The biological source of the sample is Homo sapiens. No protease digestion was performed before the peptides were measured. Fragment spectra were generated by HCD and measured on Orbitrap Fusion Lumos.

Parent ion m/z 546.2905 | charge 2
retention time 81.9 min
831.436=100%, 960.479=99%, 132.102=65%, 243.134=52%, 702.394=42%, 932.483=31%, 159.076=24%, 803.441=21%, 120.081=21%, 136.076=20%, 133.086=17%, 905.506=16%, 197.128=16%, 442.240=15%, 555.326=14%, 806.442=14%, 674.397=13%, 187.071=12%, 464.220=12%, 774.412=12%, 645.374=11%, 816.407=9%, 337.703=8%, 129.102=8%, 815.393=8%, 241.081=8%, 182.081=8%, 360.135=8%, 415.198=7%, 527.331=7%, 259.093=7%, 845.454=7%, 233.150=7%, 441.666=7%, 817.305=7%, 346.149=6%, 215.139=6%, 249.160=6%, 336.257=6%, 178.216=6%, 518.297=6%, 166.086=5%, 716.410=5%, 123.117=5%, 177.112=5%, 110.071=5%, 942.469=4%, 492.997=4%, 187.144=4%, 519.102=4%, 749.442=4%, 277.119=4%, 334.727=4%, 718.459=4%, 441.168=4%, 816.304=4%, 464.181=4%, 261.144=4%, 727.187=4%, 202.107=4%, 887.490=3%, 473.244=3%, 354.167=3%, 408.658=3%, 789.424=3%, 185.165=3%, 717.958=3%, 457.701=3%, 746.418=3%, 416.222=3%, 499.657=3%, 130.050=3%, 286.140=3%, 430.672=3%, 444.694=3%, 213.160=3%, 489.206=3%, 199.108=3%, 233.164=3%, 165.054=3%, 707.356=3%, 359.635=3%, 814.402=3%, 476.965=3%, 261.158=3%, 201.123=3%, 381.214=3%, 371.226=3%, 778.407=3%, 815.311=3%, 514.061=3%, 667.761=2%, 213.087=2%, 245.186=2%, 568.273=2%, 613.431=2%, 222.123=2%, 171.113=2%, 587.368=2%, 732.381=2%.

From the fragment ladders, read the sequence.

With a charge of 2+, the precursor at m/z 546.2905 amounts to 1090.566 Da as a neutral molecule.

The y series goes from the C-terminus, and its starting value is water plus a proton (19.018):
y1 132.102: +113.084 = L/I
y2 261.144: +129.042 = E
y? 806.442: +545.298 = unidentified residues
y? 905.506: +99.064 = V
MH+ - last y ion: 186.07 = tentatively W, or A + D, or E + G, order unknown

b ladder from the N-terminus, baseline proton = 1.007:
b? 187.071: +186.064 = tentatively W, or A + D, or E + G, order unknown
b? 286.140: +99.069 = V
b? 442.240: +156.100 = R
b? 555.326: +113.086 = L/I
b? 702.394: +147.068 = F
b? 831.436: +129.042 = E
b? 960.479: +129.043 = E
Difference between MH+ less water and the last b ion: 113.08 = L/I

Together the steps give [186.064]VRLFEEL, with each open stretch written as its mass. Mass does not tell L from I, so L stands for either.

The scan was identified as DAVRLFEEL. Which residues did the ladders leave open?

186.064 = DA (calculated 186.064)
Calculated mass 1090.566 Da; observed 1090.566 Da.

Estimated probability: 99%
Explained peaks: {"120.081": "imm. F", "132.102": "y1", "159.076": "a2", "171.113": "int(AV)", "187.071": "b2", "233.164": "int(LF-28)", "241.081": "int(EE-18)", "243.134": "y2-18", "259.093": "int(EE)", "261.144": "y2", "261.158": "int(LF)", "277.119": "int(FE)", "286.140": "b3", "416.222": "b7^2", "442.240": "b4", "527.331": "a5", "555.326": "b5", "674.397": "a6", "702.394": "b6", "803.441": "a7", "806.442": "y6", "814.402": "b7-17", "831.436": "b7", "905.506": "y7", "932.483": "a8", "942.469": "b8-18", "960.479": "b8"}